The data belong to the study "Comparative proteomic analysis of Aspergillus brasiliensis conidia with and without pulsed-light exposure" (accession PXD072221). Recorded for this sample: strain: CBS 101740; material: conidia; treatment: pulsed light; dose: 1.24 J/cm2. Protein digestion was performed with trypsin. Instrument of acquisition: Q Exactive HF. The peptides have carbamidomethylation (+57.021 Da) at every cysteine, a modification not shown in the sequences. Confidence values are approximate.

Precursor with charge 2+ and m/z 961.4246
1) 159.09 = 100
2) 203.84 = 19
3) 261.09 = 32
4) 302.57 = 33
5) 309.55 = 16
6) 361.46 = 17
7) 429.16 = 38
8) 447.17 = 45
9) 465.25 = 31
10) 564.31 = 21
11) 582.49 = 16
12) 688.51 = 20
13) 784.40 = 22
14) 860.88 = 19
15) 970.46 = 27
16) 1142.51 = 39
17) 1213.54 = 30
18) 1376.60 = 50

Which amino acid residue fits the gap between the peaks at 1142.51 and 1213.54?
Gap: 71.03 | Match: alanine (A) | Residue mass: 71.04

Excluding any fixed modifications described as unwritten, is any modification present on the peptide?
None to report.

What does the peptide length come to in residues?
Residues: 17.

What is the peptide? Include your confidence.
1. EMWVYAGDGEGYVNGFK | 99%

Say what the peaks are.
465.25 is y4, 564.31 is y5, 784.40 is y7, 970.46 is y9, 1142.51 is y11, 1213.54 is y12, 1376.60 is y13, 261.09 is b2, 447.17 is b3, 429.16 is b3-H2O, 159.09 is immonium W

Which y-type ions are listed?
y4, y5, y7, y9, y11, y12 and y13.

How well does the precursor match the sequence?
Against the calculated m/z of 961.4249, the error is -0.3 ppm.